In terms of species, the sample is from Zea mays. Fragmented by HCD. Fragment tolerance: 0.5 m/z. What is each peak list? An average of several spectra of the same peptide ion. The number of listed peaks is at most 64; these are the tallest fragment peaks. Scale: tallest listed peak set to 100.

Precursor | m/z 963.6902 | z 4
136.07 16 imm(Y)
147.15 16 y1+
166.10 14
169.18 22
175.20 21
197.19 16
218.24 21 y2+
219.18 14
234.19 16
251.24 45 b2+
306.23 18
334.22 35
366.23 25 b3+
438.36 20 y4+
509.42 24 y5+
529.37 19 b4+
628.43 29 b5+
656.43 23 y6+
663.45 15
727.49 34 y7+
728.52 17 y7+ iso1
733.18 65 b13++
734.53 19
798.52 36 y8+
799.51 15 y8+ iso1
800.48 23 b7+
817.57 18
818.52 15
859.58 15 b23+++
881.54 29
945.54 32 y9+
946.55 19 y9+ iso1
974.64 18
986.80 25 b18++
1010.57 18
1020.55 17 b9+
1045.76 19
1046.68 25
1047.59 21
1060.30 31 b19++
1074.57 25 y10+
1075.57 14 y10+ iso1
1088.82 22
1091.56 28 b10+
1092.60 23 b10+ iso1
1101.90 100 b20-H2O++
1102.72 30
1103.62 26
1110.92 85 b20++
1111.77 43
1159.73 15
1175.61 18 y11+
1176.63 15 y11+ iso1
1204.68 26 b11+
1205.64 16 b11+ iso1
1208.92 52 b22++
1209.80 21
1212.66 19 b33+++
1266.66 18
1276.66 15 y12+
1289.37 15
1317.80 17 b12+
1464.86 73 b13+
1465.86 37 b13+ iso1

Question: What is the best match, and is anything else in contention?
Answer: IHDYVGDGYAIIFSHPADFTPVC[Carbamidomethyl]TTEM[Oxidation]AAM[Oxidation]AGYAK
How sure: confident, 99%

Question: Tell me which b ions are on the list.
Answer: b2, b3, b4, b5, b7, b9, b10, b11, b12, b13, b18, b19, b20, b22, b23 and b33.